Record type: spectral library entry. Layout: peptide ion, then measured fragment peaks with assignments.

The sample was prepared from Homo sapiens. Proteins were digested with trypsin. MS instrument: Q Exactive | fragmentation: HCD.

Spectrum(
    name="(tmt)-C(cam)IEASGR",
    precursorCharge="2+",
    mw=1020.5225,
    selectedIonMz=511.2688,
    mz_values=np.array([133.04, 155.08, 158.09, 172.11, 173.09, 173.15, 175.12, 175.16, 176.16, 186.15, 188.16, 215.11, 230.17, 232.08, 232.14, 235.09, 238.15, 243.13, 246.13, 247.20, 248.18, 270.11, 273.21, 302.15, 319.17, 345.20, 362.21, 373.18, 376.28, 388.24, 390.20, 403.16, 412.28, 416.23, 446.24, 460.74, 475.29, 479.29, 483.23, 485.28, 495.27, 502.26, 503.29, 519.25, 525.32, 548.29, 553.28, 604.33, 632.33, 675.37, 703.36, 772.39, 790.40, 792.37, 846.38, 847.42, 849.39, 863.40, 865.42, 866.42, 867.41, 878.43, 966.61, 1036.57]),
    intensity_values=np.array([0.03, 0.04, 0.52, 0.04, 0.04, 0.06, 0.62, 0.03, 0.04, 0.06, 0.05, 0.20, 0.75, 0.04, 0.14, 0.04, 0.11, 0.04, 0.04, 0.04, 0.39, 0.04, 0.05, 0.21, 0.04, 0.04, 0.26, 0.10, 0.06, 0.04, 0.77, 0.04, 0.03, 0.05, 0.04, 0.10, 0.15, 0.04, 0.04, 0.04, 0.05, 0.13, 0.37, 0.12, 0.05, 0.04, 0.03, 0.17, 1.00, 0.06, 0.35, 0.06, 0.21, 0.19, 0.11, 0.06, 0.13, 0.71, 0.20, 0.63, 0.65, 0.04, 0.04, 0.03]),
    assignment=["Imm-C(cam)", "", "y1-NH3", "", "", "", "y1", "", "", "", "", "y2-NH3", "cleaved tag", "", "y2", "", "", "internal-IE", "", "", "", "", "", "y3-NH3", "y3", "", "a1", "y4-NH3", "", "", "b1", "", "", "", "", "", "a2", "", "", "", "", "precursor-H2O 2+", "b2", "y5", "", "", "", "a3", "b3", "a4", "b4", "b5-H2O", "b5", "", "", "b6", "", "", "", "", "", "", "", ""]
)
Posterior probability: 99%

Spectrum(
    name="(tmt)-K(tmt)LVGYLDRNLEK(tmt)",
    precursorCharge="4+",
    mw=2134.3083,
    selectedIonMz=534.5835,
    mz_values=np.array([120.10, 120.76, 131.69, 136.08, 136.22, 155.13, 164.66, 164.82, 167.82, 182.13, 184.84, 191.83, 195.43, 201.68, 202.47, 230.17, 248.18, 255.45, 294.22, 336.76, 350.76, 376.03, 376.28, 390.51, 400.79, 428.80, 444.78, 459.63, 496.34, 496.84, 505.32, 510.34, 624.39, 655.73, 659.74, 660.07, 660.40, 661.07, 668.88, 876.52, 910.53, 913.05, 914.04, 986.55, 1453.38, 1685.30, 1832.04, 2188.60]),
    intensity_values=np.array([0.04, 0.05, 0.05, 0.08, 0.05, 0.06, 0.07, 0.06, 0.07, 0.07, 0.07, 0.07, 0.06, 0.06, 0.06, 1.00, 0.12, 0.08, 0.20, 0.38, 0.41, 0.09, 0.51, 0.08, 0.13, 0.20, 0.29, 0.09, 0.12, 0.13, 0.41, 0.42, 0.35, 0.31, 0.13, 0.38, 0.50, 0.54, 0.17, 0.12, 0.39, 0.14, 0.36, 0.12, 0.15, 0.15, 0.12, 0.13]),
    assignment=["", "", "", "Imm-Y", "", "", "", "", "", "", "", "", "", "", "", "cleaved tag", "", "", "b1 2+", "", "b2 2+", "", "y1", "", "", "b4 2+", "y5 2+", "", "", "", "y2", "b5 2+", "b7 2+", "", "", "", "", "", "y9 2+", "", "", "", "", "y6-NH3", "", "", "", ""]
)
Posterior probability: 99%

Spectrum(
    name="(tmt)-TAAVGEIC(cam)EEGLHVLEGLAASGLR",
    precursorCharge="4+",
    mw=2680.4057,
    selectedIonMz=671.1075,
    mz_values=np.array([120.08, 133.04, 136.08, 143.12, 158.09, 170.04, 175.12, 187.07, 197.13, 209.14, 229.12, 230.17, 237.13, 248.18, 262.09, 286.14, 290.08, 308.17, 330.17, 331.22, 345.23, 376.28, 393.23, 394.20, 399.22, 402.26, 415.23, 432.26, 445.30, 473.29, 476.14, 498.29, 503.29, 513.33, 530.29, 544.37, 561.23, 572.36, 574.33, 629.38, 659.33, 660.41, 687.41, 726.29, 730.43, 744.44, 757.42, 758.43, 773.49, 784.90, 798.90, 825.36, 841.43, 848.43, 871.51, 873.48, 890.97, 905.96, 943.59, 986.56, 998.01, 1085.63, 1222.69, 1459.73]),
    intensity_values=np.array([0.12, 0.10, 0.07, 0.05, 0.05, 0.07, 0.14, 0.17, 0.06, 0.08, 0.05, 0.22, 0.12, 0.06, 0.06, 0.13, 0.10, 0.09, 0.06, 0.12, 0.10, 0.20, 0.06, 0.10, 0.07, 0.22, 0.06, 0.25, 0.12, 0.78, 0.07, 0.07, 0.37, 0.09, 0.06, 0.08, 0.06, 0.53, 0.49, 0.46, 0.06, 0.09, 0.06, 0.12, 0.20, 0.36, 0.06, 1.00, 0.05, 0.07, 0.19, 0.07, 0.08, 0.12, 0.16, 0.27, 0.08, 0.15, 0.06, 0.52, 0.12, 0.28, 0.16, 0.09]),
    assignment=["", "Imm-C(cam)", "", "", "y1-NH3", "", "y1", "internal-GE", "", "internal-HV-CO", "", "cleaved tag", "internal-HV", "", "internal-C(cam)E-CO", "internal-VGE", "internal-C(cam)E", "internal-GLH", "", "b1", "y3", "", "", "", "internal-VGEI", "b2", "y4-NH3", "y4", "a3", "b3", "internal-C(cam)EEG", "", "y5", "", "", "a4", "", "b4", "y6", "b5", "", "", "y7", "", "a6", "y8", "", "b6", "", "", "b13 2+", "", "", "b14 2+", "b7", "y9", "", "y17 2+", "", "y10", "b17 2+", "y11", "y12", "b12"]
)
Posterior probability: 99%

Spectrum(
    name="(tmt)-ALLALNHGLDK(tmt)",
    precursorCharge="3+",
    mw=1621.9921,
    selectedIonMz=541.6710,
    mz_values=np.array([120.08, 136.08, 138.06, 159.09, 175.12, 176.16, 186.15, 188.16, 195.09, 207.09, 224.11, 230.17, 235.08, 248.18, 273.21, 285.68, 301.21, 329.24, 344.21, 365.24, 376.28, 386.30, 399.74, 404.73, 414.29, 430.29, 430.73, 433.30, 439.73, 450.94, 459.24, 459.29, 473.29, 481.80, 488.30, 488.63, 489.36, 491.30, 499.38, 501.80, 504.34, 527.38, 536.33, 570.35, 572.33, 586.41, 598.41, 604.39, 614.37, 643.36, 661.41, 670.39, 711.50, 713.44, 728.52, 780.52, 797.54, 798.47, 825.54, 861.11, 955.57, 1171.82, 1290.16, 1628.48]),
    intensity_values=np.array([0.10, 0.16, 0.04, 0.09, 0.12, 0.03, 0.09, 0.11, 0.09, 0.09, 0.03, 1.00, 0.05, 0.42, 0.08, 0.14, 0.23, 0.04, 0.04, 0.09, 0.80, 0.05, 0.18, 0.04, 0.35, 0.08, 0.08, 0.23, 0.08, 0.04, 0.06, 0.15, 0.17, 0.07, 0.03, 0.03, 0.04, 0.33, 0.04, 0.04, 0.04, 0.53, 0.09, 0.04, 0.12, 0.04, 0.74, 0.25, 0.31, 0.10, 0.65, 0.04, 0.31, 0.19, 0.04, 0.03, 0.08, 0.08, 0.35, 0.03, 0.12, 0.50, 0.03, 0.03]),
    assignment=["", "", "", "", "", "", "", "", "internal-HG", "", "", "cleaved tag", "", "", "a1", "", "b1", "", "", "", "y1", "a2", "y5 2+", "", "b2", "", "", "", "", "", "", "", "y2-H2O", "b7 2+", "", "", "", "y2", "a3", "b8-NH3 2+", "", "b3", "", "", "", "", "b4", "y3", "", "", "y4", "", "b5", "", "", "", "a6", "y5", "b6", "", "", "", "", ""]
)
Posterior probability: 99%

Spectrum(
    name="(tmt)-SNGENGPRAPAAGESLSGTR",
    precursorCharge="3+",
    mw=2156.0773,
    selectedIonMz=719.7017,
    mz_values=np.array([121.94, 135.83, 144.08, 158.09, 163.43, 175.12, 230.17, 248.18, 268.57, 299.17, 308.17, 317.20, 323.48, 372.80, 386.72, 394.72, 431.25, 461.58, 477.59, 480.76, 489.24, 495.39, 504.77, 505.02, 521.27, 523.27, 542.79, 617.31, 620.34, 649.34, 649.67, 676.35, 704.86, 705.36, 713.70, 714.03, 731.35, 733.72, 762.38, 769.38, 770.89, 781.43, 788.38, 797.75, 803.89, 812.90, 855.46, 877.44, 912.94, 920.95, 991.97, 1000.48, 1024.50, 1045.53, 1116.57, 1304.90, 1426.37, 1429.41, 1633.57, 1675.67]),
    intensity_values=np.array([0.05, 0.06, 0.05, 0.12, 0.05, 0.55, 0.40, 0.31, 0.07, 0.08, 0.08, 0.13, 0.07, 0.08, 0.10, 0.08, 0.09, 0.08, 0.08, 0.09, 0.14, 0.09, 0.13, 0.39, 0.56, 0.16, 0.13, 0.57, 0.14, 0.09, 0.12, 0.31, 0.10, 0.17, 0.14, 0.32, 0.11, 0.11, 0.14, 0.40, 0.42, 0.12, 0.17, 0.10, 0.12, 0.56, 0.10, 0.18, 0.12, 0.18, 0.14, 0.79, 0.13, 1.00, 0.45, 0.13, 0.13, 0.13, 0.13, 0.12]),
    assignment=["", "", "", "y1-NH3", "", "y1", "cleaved tag", "", "", "", "", "b1", "", "", "", "", "b2", "", "", "", "", "", "", "", "b8 2+", "y11 2+", "", "b4", "y6", "", "", "b12 2+", "b13 2+", "y15-NH3 2+", "precursor-H2O 3+", "precursor-NH3 3+", "b5", "", "y16-NH3 2+", "b14 2+", "y16 2+", "", "b6", "", "b15-H2O 2+", "b15 2+", "", "y9", "", "y19 2+", "", "", "b8-NH3", "y11", "y12", "", "", "", "", ""]
)
Posterior probability: 99%